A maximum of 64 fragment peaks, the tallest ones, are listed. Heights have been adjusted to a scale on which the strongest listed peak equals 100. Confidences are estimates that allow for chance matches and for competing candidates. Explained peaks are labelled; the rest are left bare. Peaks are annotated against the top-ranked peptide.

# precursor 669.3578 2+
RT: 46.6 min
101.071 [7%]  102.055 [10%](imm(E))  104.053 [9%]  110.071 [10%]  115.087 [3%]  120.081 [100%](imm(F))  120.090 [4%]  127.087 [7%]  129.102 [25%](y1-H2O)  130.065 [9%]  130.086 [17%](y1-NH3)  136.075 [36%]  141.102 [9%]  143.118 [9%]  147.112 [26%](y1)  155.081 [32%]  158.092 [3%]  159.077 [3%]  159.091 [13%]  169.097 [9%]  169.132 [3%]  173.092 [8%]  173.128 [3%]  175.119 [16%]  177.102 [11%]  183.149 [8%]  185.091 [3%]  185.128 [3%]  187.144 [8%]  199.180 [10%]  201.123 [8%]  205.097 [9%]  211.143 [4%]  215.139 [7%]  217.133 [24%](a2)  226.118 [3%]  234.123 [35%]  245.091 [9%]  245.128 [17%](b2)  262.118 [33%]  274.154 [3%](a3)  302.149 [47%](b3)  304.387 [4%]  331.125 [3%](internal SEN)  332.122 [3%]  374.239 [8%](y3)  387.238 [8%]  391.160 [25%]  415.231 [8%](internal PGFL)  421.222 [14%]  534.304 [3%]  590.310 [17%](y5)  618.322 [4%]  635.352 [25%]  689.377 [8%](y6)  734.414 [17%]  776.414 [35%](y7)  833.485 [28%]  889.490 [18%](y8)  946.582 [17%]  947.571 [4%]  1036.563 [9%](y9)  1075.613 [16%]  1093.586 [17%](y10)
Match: FPGFLSVSENLK
Match confidence: 0.99
Mods: none; Precursor mass error: -1.2 ppm; Explained intensity: 43%; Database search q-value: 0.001; Observed mass: 1336.701 Da; Stretches of unproven order: F1-P2, S8-E9, N10-L11

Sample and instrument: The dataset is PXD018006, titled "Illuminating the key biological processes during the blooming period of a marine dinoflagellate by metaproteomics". Origin (species): Prorocentrum donghaiense. Conditions of this sample: material: cells (field phytoplankton); setting: coastal sea, dinoflagellate bloom area; extract: tryptic peptides, high-pH reversed-phase fraction. For digestion, trypsin was used. Recorded with HCD fragmentation (instrument: Q Exactive HF).